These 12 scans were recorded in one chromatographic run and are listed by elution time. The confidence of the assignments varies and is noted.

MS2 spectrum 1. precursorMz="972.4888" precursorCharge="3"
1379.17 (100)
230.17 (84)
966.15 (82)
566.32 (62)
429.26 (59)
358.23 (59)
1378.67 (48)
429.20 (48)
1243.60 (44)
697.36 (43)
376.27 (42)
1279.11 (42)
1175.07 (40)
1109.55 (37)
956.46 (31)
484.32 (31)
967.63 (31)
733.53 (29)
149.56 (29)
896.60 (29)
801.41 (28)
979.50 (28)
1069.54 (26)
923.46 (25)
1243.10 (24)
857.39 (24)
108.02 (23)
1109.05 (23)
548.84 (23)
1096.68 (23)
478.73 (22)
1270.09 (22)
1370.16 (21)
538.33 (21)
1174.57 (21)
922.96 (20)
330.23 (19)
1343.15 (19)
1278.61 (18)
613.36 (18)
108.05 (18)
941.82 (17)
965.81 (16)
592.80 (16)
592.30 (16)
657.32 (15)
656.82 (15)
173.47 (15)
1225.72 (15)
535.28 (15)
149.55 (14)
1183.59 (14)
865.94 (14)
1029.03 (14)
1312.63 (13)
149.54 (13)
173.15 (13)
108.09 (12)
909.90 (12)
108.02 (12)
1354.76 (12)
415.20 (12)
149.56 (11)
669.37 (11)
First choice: (tmt)-QAHMC(cam)VLNESC(cam)EEEAYK(tmt)K(tmt) isolated at M+2 (confident)
From protein: 40S ribosomal protein S12 (CTHT_0070080, G0SHH9); Taxon: Chaetomium thermophilum
Identified fragments:
whole tag	230.17
prec-NH3³⁺	966.15
b3	566.32
b2	429.26
b1	358.23
b5²⁺	429.20
y16²⁺ 13C	1243.60
b4	697.36
y1	376.27
y17²⁺ 13C	1279.11
y15²⁺ 13C	1175.07
y14²⁺ 13C	1109.55
b6	956.46
y4²⁺	484.32
y4	967.63
y2	733.53
y3	896.60
y9²⁺	801.41
y12²⁺	979.50
b7	1069.54
y11²⁺ 13C	923.46
y16²⁺	1243.10
b5	857.39
y14²⁺	1109.05
y5²⁺	548.84
y5	1096.68
b6²⁺	478.73
y17-NH3²⁺	1270.09
a3	538.33
y15²⁺	1174.57
y11²⁺	922.96
a1	330.23
y17²⁺	1278.61
y6²⁺	613.36
prec-H2O³⁺	965.81
b8²⁺ 13C	592.80
b8²⁺	592.30
b9²⁺ 13C	657.32
b9²⁺	656.82
y6	1225.72
b7²⁺	535.28
b8	1183.59
y10²⁺	865.94
y13²⁺	1029.03
b9	1312.63
y7	1354.76
y7-NH3²⁺	669.37

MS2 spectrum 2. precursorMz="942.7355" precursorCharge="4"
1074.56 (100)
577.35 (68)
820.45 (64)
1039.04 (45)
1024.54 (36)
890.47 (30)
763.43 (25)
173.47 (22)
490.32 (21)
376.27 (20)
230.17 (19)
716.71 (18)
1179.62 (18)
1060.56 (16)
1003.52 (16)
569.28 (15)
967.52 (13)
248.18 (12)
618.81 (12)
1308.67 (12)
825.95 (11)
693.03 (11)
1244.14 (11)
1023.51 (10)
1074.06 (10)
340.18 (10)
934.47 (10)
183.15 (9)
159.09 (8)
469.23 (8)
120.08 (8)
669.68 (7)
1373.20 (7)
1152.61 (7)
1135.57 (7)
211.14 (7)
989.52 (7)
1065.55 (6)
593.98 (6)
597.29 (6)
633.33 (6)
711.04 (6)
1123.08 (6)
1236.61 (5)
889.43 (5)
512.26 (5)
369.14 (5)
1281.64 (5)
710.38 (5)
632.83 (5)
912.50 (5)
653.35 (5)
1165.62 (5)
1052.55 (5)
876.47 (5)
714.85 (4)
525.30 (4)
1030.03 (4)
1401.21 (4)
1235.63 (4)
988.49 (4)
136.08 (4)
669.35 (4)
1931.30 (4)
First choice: (tmt)-TH(cam)GAGPTDNVGK(tmt)EPEAAPIEEQGFGWSNK(tmt) (leaning)
Identified fragments:
b17²⁺	1074.56
y3	577.35
y5	820.45
b16²⁺	1039.04
y7	1024.54
b13²⁺	890.47
y4	763.43
y2	490.32
y1	376.27
whole tag	230.17
b17³⁺	716.71
b19²⁺	1179.62
b15²⁺	1003.52
b9²⁺	569.28
y6	967.52
b10²⁺	618.81
b21²⁺	1308.67
b12²⁺	825.95
b16³⁺	693.03
b20²⁺	1244.14
b8	1023.51
internal PIE	340.18
b23³⁺	934.47
internal PI-CO	183.15
Imm-W	159.09
internal PIEE	469.23
Imm-F	120.08
b15³⁺ 13C	669.68
y21²⁺	1373.20
y8	1152.61
y8-NH3	1135.57
internal PI	211.14
b17-H2O²⁺	1065.55
b13³⁺	593.98
internal PIEEQ	597.29
b18²⁺	1123.08
b10	1236.61
b8²⁺	512.26
y9	1281.64
b5	710.38
b4	653.35
b2	525.30
b16-H2O²⁺	1030.03
b23²⁺	1401.21
b20-NH3²⁺	1235.63
b15³⁺	669.35

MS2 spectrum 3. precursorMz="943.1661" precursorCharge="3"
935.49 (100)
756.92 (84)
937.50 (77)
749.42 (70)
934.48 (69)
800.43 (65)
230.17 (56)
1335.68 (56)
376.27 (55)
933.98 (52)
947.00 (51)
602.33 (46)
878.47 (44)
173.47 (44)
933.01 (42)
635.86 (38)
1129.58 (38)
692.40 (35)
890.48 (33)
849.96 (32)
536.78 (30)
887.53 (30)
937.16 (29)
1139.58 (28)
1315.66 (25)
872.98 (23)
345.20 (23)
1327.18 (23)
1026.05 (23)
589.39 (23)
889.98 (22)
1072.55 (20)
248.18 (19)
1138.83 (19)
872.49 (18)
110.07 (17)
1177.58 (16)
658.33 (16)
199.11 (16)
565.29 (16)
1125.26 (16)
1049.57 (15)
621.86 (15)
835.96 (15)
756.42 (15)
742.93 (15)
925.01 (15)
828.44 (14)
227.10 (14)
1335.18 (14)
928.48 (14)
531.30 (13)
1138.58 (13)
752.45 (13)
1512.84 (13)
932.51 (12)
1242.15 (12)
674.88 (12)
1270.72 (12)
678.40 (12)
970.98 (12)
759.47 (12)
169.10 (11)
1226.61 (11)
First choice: (tmt)-N(deam)GK(tmt)QPTGQLEWGHWC(cam)NVK(tmt) (confident)
Precursor error: -2.8 ppm; From protein: Glucanase (CTHT_0050750, G0SD43); Taxon: Chaetomium thermophilum
Identified fragments:
y5	935.49
b10²⁺	756.92
prec-NH3³⁺	937.50
y4	749.42
whole tag	230.17
y1	376.27
b13²⁺	947.00
b12²⁺	878.47
b8²⁺	635.86
y7	1129.58
b9²⁺	692.40
b11²⁺	849.96
y6²⁺	536.78
b4	887.53
prec-H2O³⁺	937.16
y8	1315.66
b1	345.20
y3	589.39
y6	1072.55
Imm-H	110.07
y8²⁺	658.33
internal PT	199.11
y7²⁺	565.29
y17³⁺	828.44
b10	1512.84
y17²⁺	1242.15
b8	1270.72
y14²⁺	970.98
b3	759.47
b17²⁺	1226.61

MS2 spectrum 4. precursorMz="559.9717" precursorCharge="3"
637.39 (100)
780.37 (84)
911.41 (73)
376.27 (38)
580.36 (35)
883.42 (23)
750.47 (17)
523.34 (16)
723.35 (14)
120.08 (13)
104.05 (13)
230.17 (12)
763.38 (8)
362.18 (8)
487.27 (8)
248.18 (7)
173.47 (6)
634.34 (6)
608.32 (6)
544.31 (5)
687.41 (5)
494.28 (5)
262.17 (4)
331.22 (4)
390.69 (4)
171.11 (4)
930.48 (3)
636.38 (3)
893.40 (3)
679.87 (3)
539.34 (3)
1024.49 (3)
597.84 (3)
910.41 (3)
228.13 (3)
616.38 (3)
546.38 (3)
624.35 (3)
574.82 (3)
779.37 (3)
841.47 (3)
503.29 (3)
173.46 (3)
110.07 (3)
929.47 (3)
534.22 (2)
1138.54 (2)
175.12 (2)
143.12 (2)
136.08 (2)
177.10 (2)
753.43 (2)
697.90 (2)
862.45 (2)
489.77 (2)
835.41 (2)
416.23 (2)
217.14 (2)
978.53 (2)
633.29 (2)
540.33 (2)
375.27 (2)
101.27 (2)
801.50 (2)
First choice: (tmt)-TYNN(deam)GM(ox)LGGFK(tmt) isolated at M+1 (fairly confident)
From protein: Putative mitochondrial phosphate carrier protein (CTHT_0005820, G0RY88); Taxon: Chaetomium thermophilum
Identified fragments:
y4	637.39
b5	780.37
y1	376.27
y3	580.36
y5	750.47
y2	523.34
b4	723.35
Imm-F	120.08
Imm-M	104.05
whole tag	230.17
b3	608.32
b2	494.28
y2²⁺	262.17
b1	331.22
internal LG	171.11
internal LGG	228.13
internal LG-CO	143.12
Imm-Y	136.08

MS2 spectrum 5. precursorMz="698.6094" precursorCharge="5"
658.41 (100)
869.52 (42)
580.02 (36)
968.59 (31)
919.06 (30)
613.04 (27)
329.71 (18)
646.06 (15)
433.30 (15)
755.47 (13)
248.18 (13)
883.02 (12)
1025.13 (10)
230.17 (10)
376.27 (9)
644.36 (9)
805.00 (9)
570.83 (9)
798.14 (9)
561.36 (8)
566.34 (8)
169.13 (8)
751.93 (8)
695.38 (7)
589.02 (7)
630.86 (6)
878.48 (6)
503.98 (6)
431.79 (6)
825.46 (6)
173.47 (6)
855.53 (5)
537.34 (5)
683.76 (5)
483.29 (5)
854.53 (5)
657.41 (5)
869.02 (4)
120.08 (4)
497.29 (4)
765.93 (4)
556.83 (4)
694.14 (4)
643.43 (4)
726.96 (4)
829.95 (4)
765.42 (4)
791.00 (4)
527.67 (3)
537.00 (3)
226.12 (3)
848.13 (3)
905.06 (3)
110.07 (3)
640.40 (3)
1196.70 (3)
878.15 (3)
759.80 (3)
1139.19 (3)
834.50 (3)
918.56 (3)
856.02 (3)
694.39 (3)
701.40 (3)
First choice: (tmt)-RK(tmt)PGTVGLGQGVEVVILDDAGNPVPQGK(tmt) isolated at M+1 (confident)
From protein: Coenzyme A synthetase-like protein (CTHT_0063670, G0SEG5); Taxon: Chaetomium thermophilum
Identified fragments:
y4	658.41
b13²⁺	869.52
b13³⁺	580.02
b14²⁺	919.06
b14³⁺	613.04
y4²⁺	329.71
b15³⁺	646.06
y2	433.30
b11²⁺	755.47
b16²⁺	1025.13
whole tag	230.17
y1	376.27
b12²⁺	805.00
b19³⁺	798.14
y3	561.36
b11³⁺	503.98
y6 13C	855.53
b12³⁺ 13C	537.34
b16³⁺	683.76
y6	854.53
b10²⁺	726.96
b12³⁺	537.00
internal PQ	226.12
y4-H2O	640.40
b19²⁺	1196.70
b18³⁺	759.80
b18²⁺	1139.19

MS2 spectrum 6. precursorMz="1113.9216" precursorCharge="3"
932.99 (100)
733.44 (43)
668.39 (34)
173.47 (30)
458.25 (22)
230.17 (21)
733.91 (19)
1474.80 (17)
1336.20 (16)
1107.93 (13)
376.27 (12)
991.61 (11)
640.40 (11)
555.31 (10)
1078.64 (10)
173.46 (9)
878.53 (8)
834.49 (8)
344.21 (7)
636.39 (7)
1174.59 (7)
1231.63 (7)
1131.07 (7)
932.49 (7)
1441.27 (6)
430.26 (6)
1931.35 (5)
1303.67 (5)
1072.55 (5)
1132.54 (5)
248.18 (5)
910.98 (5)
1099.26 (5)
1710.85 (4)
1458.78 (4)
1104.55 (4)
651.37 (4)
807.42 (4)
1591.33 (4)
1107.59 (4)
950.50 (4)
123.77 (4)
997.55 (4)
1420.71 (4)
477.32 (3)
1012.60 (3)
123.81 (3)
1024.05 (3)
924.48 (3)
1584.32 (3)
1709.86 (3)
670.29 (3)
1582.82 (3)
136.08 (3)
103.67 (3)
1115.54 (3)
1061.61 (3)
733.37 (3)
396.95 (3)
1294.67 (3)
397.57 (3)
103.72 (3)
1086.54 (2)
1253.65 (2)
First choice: (tmt)-NNPLPILSPSPDPWDRDVVYTPPYK(tmt) isolated at M+1 (fairly confident)
From protein: Acetyl-CoA carboxylase-like protein (CTHT_0021690, G0S3L5); Taxon: Chaetomium thermophilum
Identified fragments:
y13²⁺	932.99
y4	733.44
b4	668.39
b2	458.25
whole tag	230.17
y10²⁺	733.91
b12	1474.80
y21²⁺	1336.20
prec-NH3³⁺	1107.93
y1	376.27
b7	991.61
a4	640.40
b3	555.31
b8	1078.64
b6	878.53
y5	834.49
b1	344.21
y3	636.39
y18²⁺	1174.59
y17²⁺	1131.07
y23²⁺	1441.27
a2	430.26
b21²⁺	1303.67
b17²⁺	1072.55
b4-NH3	651.37
prec-H2O³⁺	1107.59
y6	997.55
y13-NH3²⁺	924.48
internal PWDRD	670.29
Imm-Y	136.08
b8-NH3	1061.61
b21-H2O²⁺	1294.67

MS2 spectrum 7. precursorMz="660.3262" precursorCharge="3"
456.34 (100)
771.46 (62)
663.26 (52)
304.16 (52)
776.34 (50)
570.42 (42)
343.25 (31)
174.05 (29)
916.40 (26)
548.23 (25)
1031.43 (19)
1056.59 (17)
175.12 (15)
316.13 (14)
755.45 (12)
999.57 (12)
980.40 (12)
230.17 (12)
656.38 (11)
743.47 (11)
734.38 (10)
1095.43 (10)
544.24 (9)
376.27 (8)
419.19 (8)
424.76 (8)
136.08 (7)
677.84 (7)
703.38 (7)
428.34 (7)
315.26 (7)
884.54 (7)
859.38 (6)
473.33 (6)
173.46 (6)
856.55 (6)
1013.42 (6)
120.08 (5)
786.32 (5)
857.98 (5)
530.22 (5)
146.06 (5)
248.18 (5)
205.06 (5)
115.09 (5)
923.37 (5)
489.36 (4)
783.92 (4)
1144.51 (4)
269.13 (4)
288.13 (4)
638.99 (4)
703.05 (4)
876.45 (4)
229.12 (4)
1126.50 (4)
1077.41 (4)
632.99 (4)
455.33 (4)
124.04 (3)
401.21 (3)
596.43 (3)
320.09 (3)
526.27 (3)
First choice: (tmt)-LLPW(diox)LDGM(ox)LDEDER (fairly confident)
Precursor error: +0.6 ppm; From protein: Fructose-bisphosphate aldolase (CTHT_0050360, G0SD09); Taxon: Chaetomium thermophilum
Identified fragments:
b2	456.34
b4	771.46
y5	663.26
y2	304.16
y6	776.34
b1	343.25
y8-CH4SO	916.40
y4	548.23
y9-CH4SO	1031.43
b7	1056.59
y1	175.12
internal PW(diox)	316.13
b6	999.57
y8	980.40
whole tag	230.17
a4	743.47
y9	1095.43
internal PW(diox)LD	544.24
y3	419.19
a2	428.34
a1	315.26
b5	884.54
y7-CH4SO	859.38
a5	856.55
y4-H2O	530.22
internal GM(ox)	205.06
y7	923.37
y10-CH4SO	1144.51
internal PW(diox)-CO	288.13
prec-CH4SO³⁺	638.99
internal LD	229.12
y9-H2O	1077.41
internal DGM(ox)	320.09

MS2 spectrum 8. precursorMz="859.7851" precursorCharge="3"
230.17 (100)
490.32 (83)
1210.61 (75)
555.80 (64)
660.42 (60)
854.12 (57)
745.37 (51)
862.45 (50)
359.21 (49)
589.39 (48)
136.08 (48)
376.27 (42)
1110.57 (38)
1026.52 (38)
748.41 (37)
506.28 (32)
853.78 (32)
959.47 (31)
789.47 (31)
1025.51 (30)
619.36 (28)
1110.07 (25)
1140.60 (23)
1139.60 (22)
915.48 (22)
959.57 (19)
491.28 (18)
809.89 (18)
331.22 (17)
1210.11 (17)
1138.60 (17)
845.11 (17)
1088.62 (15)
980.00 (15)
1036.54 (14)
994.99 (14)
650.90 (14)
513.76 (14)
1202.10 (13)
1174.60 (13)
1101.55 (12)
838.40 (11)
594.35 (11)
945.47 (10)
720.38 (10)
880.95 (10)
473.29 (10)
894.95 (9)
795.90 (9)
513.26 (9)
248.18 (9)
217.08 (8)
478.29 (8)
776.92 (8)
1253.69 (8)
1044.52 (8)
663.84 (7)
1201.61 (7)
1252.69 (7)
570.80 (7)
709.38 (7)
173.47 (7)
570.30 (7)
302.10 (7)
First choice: (tmt)-EFLENYLLTDEGLEAVNK(tmt) with a sodium ion in place of a proton (+21.982 Da) (unlocalised) (fairly confident)
From protein: Maltose/maltodextrin-binding periplasmic protein (malE, P0AEX9); Taxon: Escherichia coli
Identified fragments:
whole tag	230.17
y2	490.32
y4	660.42
prec-NH3³⁺	854.12
b5	862.45
b1	359.21
y3	589.39
Imm-Y	136.08
y1	376.27
y17²⁺ 13C	1110.57
b6 13C	1026.52
b4	748.41
b2	506.28
prec-H2O³⁺	853.78
y5	789.47
b6	1025.51
b3	619.36
y17²⁺	1110.07
b7 13C2	1140.60
b7 13C	1139.60
y14²⁺	915.48
y7	959.57
a1	331.22
b7	1138.60
y8	1088.62
y15²⁺	980.00
y16²⁺	1036.54
y11²⁺	720.38
y2-NH3	473.29
a2	478.29
y12²⁺	776.92
y10²⁺	663.84

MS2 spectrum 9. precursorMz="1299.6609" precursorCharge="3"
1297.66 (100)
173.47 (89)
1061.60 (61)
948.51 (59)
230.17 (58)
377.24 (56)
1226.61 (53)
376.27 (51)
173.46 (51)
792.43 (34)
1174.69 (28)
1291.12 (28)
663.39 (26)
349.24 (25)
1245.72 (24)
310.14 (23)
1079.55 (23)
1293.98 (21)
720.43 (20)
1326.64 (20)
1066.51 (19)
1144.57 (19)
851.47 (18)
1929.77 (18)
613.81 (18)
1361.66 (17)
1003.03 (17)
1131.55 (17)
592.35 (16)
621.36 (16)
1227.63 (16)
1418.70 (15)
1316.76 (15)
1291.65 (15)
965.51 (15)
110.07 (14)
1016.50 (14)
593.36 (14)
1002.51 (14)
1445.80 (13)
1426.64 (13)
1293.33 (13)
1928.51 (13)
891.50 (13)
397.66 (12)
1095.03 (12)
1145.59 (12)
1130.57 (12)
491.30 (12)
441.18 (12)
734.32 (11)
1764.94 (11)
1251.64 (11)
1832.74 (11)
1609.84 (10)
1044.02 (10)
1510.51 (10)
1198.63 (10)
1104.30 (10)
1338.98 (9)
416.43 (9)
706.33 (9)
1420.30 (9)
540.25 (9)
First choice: (tmt)-FPFVMNNFAPPDMVGHTGVYEAAILGVEATDK(tmt) isolated at M+1 (confident)
From protein: 2,3-bisphosphoglycerate-independent phosphoglycerate mutase (CTHT_0016420, G0S293); Taxon: Chaetomium thermophilum
Identified fragments:
b9	1297.66
y8	1061.60
y7	948.51
whole tag	230.17
b1	377.24
b8	1226.61
y1	376.27
y5	792.43
y9	1174.69
y4	663.39
a1	349.24
y10	1245.72
internal PPD	310.14
b7	1079.55
b4	720.43
b17²⁺	1066.51
b19²⁺	1144.57
b5	851.47
b23²⁺	1361.66
y3	592.35
b3	621.36
y11	1316.76
y23-NH3²⁺	1291.65
b6	965.51
Imm-H	110.07
a3	593.36
y12	1445.80
prec-H2O³⁺	1293.33
y6	891.50
b18²⁺	1095.03
y20²⁺	1145.59
y2	491.30
internal PPDM	441.18
y15	1764.94
y22²⁺	1251.64
a8	1198.63
internal PPDMV	540.25

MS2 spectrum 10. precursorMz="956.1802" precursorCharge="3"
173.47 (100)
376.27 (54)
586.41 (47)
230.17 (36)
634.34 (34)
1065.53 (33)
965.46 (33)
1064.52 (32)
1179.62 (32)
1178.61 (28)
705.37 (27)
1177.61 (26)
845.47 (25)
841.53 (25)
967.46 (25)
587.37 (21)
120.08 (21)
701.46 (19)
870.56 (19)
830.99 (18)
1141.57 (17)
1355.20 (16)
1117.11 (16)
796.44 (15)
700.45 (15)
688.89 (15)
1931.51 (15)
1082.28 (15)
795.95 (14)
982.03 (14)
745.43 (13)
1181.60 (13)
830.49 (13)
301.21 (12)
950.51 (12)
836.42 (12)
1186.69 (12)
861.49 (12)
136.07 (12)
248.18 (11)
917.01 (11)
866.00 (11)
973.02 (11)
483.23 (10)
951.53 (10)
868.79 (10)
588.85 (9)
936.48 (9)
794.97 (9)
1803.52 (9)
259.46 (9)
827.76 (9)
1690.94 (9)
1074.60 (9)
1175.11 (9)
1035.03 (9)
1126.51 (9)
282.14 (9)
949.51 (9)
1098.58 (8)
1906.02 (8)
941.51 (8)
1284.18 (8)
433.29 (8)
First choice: (tmt)-AFADAMEVIPTTLAENAGLNPIK(tmt) and a sodium ion in place of a proton (+21.982 Da), position not fixed by the fragments (fairly confident)
From protein: T-complex protein 1 subunit delta (CTHT_0054460, G0SBR0); Taxon: Chaetomium thermophilum
Identified fragments:
y1	376.27
y3	586.41
whole tag	230.17
b4	634.34
b8 13C	1065.53
b7	965.46
b8	1064.52
b9 13C2	1179.62
b9 13C	1178.61
b5	705.37
b9	1177.61
y14²⁺	845.47
Imm-F	120.08
y6	870.56
y19²⁺	1117.11
y4	700.45
b1	301.21
prec-NH3³⁺	950.51
b6	836.42
y16²⁺	951.53

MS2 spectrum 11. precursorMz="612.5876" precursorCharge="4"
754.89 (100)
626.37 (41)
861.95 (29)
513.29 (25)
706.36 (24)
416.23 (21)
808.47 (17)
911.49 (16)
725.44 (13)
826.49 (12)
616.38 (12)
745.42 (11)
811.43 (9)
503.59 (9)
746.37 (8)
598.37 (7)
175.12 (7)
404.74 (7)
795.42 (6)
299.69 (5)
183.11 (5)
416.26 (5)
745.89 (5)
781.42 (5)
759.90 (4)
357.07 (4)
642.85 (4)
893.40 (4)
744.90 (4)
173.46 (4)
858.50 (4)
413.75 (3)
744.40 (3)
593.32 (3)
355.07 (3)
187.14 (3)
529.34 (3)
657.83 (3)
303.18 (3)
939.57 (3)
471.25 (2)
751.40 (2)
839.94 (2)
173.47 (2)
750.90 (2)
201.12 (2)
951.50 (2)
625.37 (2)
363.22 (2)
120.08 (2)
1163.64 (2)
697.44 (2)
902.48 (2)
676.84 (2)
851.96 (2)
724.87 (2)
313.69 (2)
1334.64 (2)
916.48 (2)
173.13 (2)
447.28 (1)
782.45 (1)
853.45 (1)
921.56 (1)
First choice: (tmt)-ADPIVTLPPEFSALESLLQR, carrying a sodium ion in place of a proton (+21.982 Da) at an undetermined site (fairly confident)
From protein: Indoleamine 2,3-dioxygenase-like protein (CTHT_0051700, G0SDG5); Taxon: Chaetomium thermophilum
Identified fragments:
y13²⁺	754.89
b4	626.37
y15²⁺	861.95
b3	513.29
y12²⁺	706.36
b2	416.23
b6-H2O	808.47
y16²⁺	911.49
b5	725.44
b6	826.49
y5	616.38
y6	745.42
y14²⁺	811.43
y13-NH3²⁺	746.37
a4	598.37
y1	175.12
internal VT-H2O	183.11
y3	416.26
y13-H2O²⁺	745.89
y7	858.50
y4	529.34
y11²⁺	657.83
y2	303.18
b7	939.57
internal VT	201.12
Imm-F	120.08
y10	1163.64
a5	697.44
y16-H2O²⁺	902.48
internal VT-CO	173.13
b7-H2O	921.56

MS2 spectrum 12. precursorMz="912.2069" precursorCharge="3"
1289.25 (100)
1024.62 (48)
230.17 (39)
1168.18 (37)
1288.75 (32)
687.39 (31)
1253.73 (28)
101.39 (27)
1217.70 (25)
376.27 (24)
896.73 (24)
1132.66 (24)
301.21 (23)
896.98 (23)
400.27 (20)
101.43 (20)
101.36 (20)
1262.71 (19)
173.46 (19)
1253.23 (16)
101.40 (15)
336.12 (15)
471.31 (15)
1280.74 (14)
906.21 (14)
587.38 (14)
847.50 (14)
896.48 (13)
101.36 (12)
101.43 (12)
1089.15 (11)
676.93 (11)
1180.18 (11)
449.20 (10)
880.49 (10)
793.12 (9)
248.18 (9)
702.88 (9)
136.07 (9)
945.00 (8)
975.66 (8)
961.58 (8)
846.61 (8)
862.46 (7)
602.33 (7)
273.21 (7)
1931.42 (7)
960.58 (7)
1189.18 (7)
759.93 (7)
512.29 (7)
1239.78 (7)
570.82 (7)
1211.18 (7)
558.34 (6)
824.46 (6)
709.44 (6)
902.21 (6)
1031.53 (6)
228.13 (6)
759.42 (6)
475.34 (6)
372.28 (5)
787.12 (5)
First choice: no confident match

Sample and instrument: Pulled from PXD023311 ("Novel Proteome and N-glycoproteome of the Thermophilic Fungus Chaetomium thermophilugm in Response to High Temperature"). Species: Thermochaetoides thermophila. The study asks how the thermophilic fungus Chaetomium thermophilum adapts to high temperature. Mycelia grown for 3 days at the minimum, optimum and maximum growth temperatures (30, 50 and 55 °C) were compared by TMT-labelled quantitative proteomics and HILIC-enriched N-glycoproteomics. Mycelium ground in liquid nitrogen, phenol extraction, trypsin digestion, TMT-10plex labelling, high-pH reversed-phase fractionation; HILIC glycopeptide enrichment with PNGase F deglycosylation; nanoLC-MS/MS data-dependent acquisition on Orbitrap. Experimental condition: strain: CGMCC 3.17990; material: mycelium; medium: CCM medium; time: 3 days growth; temperature: 30, 50 and 55 °C mixed in one TMT set; fraction: 11. The peptides result from digestion with trypsin. Recorded with HCD fragmentation (instrument: Q Exactive Plus).